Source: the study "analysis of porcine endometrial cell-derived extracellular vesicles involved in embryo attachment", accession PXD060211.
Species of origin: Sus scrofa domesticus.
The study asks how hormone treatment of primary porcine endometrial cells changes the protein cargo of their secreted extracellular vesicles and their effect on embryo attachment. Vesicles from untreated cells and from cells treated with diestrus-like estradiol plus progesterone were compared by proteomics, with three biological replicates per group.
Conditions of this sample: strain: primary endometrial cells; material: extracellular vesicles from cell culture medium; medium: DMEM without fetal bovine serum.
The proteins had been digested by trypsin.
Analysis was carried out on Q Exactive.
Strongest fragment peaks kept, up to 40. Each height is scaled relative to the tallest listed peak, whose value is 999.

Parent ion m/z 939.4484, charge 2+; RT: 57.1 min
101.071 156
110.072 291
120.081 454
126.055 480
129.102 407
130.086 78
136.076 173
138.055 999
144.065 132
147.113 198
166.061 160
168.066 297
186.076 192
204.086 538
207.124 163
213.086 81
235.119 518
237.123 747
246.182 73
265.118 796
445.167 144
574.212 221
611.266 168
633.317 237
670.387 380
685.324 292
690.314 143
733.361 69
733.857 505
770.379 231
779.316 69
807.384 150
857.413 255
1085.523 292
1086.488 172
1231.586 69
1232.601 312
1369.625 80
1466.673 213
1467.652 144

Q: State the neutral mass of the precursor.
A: Take the m/z, subtract 1.00728, multiply what remains by 2, and you get 1876.882 Da.

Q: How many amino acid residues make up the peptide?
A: The peptide has 16 residues.

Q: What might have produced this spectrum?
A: {"TYFPHFN[+0.9840]LSHGSDQVK": "90%"}

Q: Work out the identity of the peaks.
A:
b2	265.118
a2	237.123
internal PH	235.119
y13++	733.857
imm. F	120.081
y1-H2O	129.102
y11	1232.601
y10	1085.523
y12++	685.324
imm. H	110.072
y8	857.413
y6	633.317
y7	770.379
y13	1466.673
y1	147.113
imm. Y	136.076
internal PH-CO	207.124
imm. Q	101.071
y14++	807.384
y12	1369.625
y1-NH3	130.086
y2	246.182

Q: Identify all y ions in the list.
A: y1, y2, y6, y7, y8, y10, y11, y12, y13 and y14.

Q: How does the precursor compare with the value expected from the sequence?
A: The calculated m/z is 939.4445, so the error is +4.2 ppm.

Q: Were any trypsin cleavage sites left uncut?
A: None.